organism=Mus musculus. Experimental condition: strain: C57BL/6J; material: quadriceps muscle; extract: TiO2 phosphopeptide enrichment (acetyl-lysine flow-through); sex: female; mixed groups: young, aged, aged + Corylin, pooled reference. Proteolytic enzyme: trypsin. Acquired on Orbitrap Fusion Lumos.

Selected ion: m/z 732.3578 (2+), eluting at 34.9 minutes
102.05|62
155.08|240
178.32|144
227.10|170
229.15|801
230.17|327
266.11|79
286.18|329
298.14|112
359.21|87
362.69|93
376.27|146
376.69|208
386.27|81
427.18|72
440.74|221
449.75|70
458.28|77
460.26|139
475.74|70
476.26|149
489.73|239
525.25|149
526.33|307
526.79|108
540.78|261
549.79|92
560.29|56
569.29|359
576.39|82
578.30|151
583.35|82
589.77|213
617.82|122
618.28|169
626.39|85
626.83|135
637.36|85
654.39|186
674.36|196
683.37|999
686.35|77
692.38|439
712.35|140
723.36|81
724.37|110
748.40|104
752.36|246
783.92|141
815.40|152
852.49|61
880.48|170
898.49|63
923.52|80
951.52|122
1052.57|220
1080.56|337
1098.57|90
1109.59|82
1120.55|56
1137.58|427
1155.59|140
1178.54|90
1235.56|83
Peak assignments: {"y2": 229.15, "y3": 286.18, "y7": 712.35, "b1": 386.27, "b5": 752.36, "b7^2": 489.73, "b8^2": 525.25, "b9": 1178.54, "b9^2": 589.77, "b10": 1235.56, "b10^2": 618.28, "b3-H3PO4": 526.33, "b4-H3PO4": 583.35, "b5-H3PO4": 654.39, "b7-H3PO4": 880.48, "b7-H3PO4^2": 440.74, "b8-H3PO4": 951.52, "b8-H3PO4^2": 476.26, "b9-H3PO4": 1080.56, "b9-H3PO4^2": 540.78, "b10-H3PO4": 1137.58, "b10-H3PO4^2": 569.29, "b11-H3PO4^2": 617.82, "a5": 724.37, "precursor-H3PO4^2": 683.37, "precursor-H2O^2": 723.36, "int. GP": 155.08, "int. PE": 227.10, "int. APE": 298.14, "int. PEAE": 427.18, "imm. E": 102.05, "whole tag": 230.17}
Top candidate: (tmt)-RAS(ph)GAPEAEGPL (prob. 99%)
Modified residues: a TMT 6/10/11-plex tag on the N-terminus and phosphorylation on S3
Elemental formula: C56[13C]4H100N16[15N]O23P
Mass error: -0.7 ppm
Explained intensity: 66%
Backbone bonds with an ion: 6 of 11
Source protein: calcium/calmodulin-dependent protein kinase (Camk2b, Q5SVJ0)
Species: Mus musculus
Specificity: one end was not made by the enzyme